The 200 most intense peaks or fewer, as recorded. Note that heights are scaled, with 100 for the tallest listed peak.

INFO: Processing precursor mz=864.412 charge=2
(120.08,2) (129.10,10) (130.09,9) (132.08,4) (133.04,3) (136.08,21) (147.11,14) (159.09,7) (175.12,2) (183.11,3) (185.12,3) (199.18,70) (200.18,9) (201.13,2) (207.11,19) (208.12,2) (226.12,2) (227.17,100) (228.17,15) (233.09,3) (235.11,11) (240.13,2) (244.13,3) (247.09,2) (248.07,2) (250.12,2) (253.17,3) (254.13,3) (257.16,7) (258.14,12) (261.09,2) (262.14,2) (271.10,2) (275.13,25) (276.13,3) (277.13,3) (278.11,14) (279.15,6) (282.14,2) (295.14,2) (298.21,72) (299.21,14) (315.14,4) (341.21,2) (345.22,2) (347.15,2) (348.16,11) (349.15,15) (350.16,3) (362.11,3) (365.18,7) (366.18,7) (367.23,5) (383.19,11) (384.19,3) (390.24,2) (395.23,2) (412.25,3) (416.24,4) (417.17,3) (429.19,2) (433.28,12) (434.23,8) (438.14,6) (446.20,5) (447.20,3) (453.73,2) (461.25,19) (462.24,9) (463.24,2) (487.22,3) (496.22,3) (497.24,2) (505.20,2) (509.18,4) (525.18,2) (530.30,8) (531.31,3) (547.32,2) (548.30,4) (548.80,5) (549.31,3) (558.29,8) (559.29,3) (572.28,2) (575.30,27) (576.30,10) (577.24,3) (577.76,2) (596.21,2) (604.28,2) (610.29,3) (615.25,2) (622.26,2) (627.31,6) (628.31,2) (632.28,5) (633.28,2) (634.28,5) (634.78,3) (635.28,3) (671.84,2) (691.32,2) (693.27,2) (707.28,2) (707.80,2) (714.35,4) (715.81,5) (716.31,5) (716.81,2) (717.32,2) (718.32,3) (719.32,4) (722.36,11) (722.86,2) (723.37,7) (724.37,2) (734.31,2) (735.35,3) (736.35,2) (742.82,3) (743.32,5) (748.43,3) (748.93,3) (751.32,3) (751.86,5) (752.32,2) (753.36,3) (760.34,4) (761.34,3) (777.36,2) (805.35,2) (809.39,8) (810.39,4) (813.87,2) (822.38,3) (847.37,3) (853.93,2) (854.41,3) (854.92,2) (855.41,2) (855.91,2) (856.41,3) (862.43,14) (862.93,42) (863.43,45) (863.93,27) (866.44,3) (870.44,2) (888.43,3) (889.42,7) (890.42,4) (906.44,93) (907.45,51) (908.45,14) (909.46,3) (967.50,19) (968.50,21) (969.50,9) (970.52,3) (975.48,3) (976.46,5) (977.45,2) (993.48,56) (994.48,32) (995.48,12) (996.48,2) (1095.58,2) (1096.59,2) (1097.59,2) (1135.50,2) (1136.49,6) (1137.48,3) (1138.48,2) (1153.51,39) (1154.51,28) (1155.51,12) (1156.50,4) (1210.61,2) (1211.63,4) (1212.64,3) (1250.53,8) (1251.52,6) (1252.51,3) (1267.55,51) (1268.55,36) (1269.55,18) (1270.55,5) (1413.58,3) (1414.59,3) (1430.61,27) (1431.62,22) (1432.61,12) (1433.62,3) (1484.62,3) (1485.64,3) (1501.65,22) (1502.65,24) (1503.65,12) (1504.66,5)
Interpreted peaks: F immonium at 120.08 | y1-H2O at 129.10 | y1-NH3 at 130.09 | C(cam) immonium at 133.04 | Y immonium at 136.08 | y1 at 147.11 | a2 at 199.18 | a2 iso1 at 200.18 | internal AY-CO at 207.11 | internal AY-CO iso1 at 208.12 | b2 at 227.17 | internal AY at 235.11 | internal C(+57.02)S at 248.07 | internal YN-CO at 250.12 | y2-H2O at 257.16 | internal YN at 278.11 | b3 at 298.21 | b3 iso1 at 299.21 | internal WQ at 315.14 | internal NC(+57.02)S at 362.11 | internal NWQ at 429.19 | internal YNC(+57.02) at 438.14 | internal PSFN at 446.20 | internal PSFN iso1 at 447.20 | y7^2+ at 453.73 | y3 at 461.25 | internal LAYN at 462.24 | y8^2+ at 497.24 | internal AYNC(+57.02) at 509.18 | internal YNC(+57.02)S at 525.18 | b5-NH3 at 558.29 | b5-NH3 iso1 at 559.29 | y4 at 575.30 | y4 iso1 at 576.30 | internal PSFNW at 632.28 | internal PSFNW iso1 at 633.28 | y10^2+ at 634.28 | y10^2+ iso1 at 634.78 | y10^2+ iso2 at 635.28 | y11^2+ at 715.81 | y11^2+ iso1 at 716.31 | y11^2+ iso2 at 716.81 | b6-NH3 at 718.32 | y5 at 722.36 | y5 iso1 at 723.37 | y5 iso2 at 724.37 | b6 at 735.35 | b6 iso1 at 736.35 | y12-NH3^2+ at 742.82 | y12^2+ at 751.32 | internal PSFNWQ at 760.34 | internal PSFNWQ iso1 at 761.34 | b7-NH3 at 805.35 | y6 at 809.39 | y6 iso1 at 810.39 | b7 at 822.38 | precursor-H2O^2+ at 855.41 | precursor-H2O^2+ iso1 at 855.91 | precursor-H2O^2+ iso2 at 856.41 | y7-H2O at 888.43 | y7-NH3 at 889.42 | y7-NH3 iso1 at 890.42 | y7 at 906.44 | y7 iso1 at 907.45 | y7 iso2 at 908.45 | y7 iso3 at 909.46 | y8-H2O at 975.48 | y8 at 993.48 | y8 iso1 at 994.48 | y8 iso2 at 995.48 | y9 at 1153.51 | y9 iso1 at 1154.51 | y9 iso2 at 1155.51 | y10 at 1267.55 | y10 iso1 at 1268.55 | y10 iso2 at 1269.55 | y10 iso3 at 1270.55 | y11-NH3 at 1413.58 | y11-NH3 iso1 at 1414.59 | y11 at 1430.61 | y11 iso1 at 1431.62 | y11 iso2 at 1432.61 | y11 iso3 at 1433.62 | y12-NH3 at 1484.62 | y12 at 1501.65 | y12 iso1 at 1502.65 | y12 iso2 at 1503.65 | y12 iso3 at 1504.66
Top candidate: LLAYNC(+57.02)SPSFNWQK
Conf.: very strong
Modifications: carbamidomethylation on C6
Formula: C79H114N20O22S
Monoisotopic mass: 1726.8137 Da
Intensity explained: 67%
Backbone bonds with an ion: 11 of 13
Taxon: Escherichia coli
Measured neutral mass: 1726.809 Da

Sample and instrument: The specimen is from Escherichia coli. Recorded for this sample: material: cells; extract: insoluble protein aggregates (detergent-washed pellet). For digestion, trypsin was used. Spectra were acquired on Q Exactive HF.